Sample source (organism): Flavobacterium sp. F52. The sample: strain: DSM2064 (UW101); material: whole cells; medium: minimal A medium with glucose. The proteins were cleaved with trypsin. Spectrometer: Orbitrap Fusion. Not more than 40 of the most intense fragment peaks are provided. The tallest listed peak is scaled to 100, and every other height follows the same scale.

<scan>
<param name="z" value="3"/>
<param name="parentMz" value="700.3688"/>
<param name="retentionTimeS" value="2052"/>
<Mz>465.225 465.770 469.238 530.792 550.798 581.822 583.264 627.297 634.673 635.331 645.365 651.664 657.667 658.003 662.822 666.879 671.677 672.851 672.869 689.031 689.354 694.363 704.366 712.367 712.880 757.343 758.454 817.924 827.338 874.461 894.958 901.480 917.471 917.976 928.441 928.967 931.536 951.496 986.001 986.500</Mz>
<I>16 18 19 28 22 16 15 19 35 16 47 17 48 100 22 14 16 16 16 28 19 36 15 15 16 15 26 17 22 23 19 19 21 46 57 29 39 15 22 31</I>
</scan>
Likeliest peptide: KHSLVNEEMKNIIDGFPK
Assignment confidence: 60%
Next best: another sequence or form (confidence 40%)
Neutral mass: 2098.085 Da
Peak identities:
658.003 → y17³⁺ isotope
657.667 → y17³⁺
917.976 → y16²⁺ isotope
694.363 → p-H2O³⁺
986.500 → y17²⁺ isotope
986.001 → y17²⁺
917.471 → y16²⁺
469.238 → b8²⁺
581.822 → y10²⁺
712.367 → b12²⁺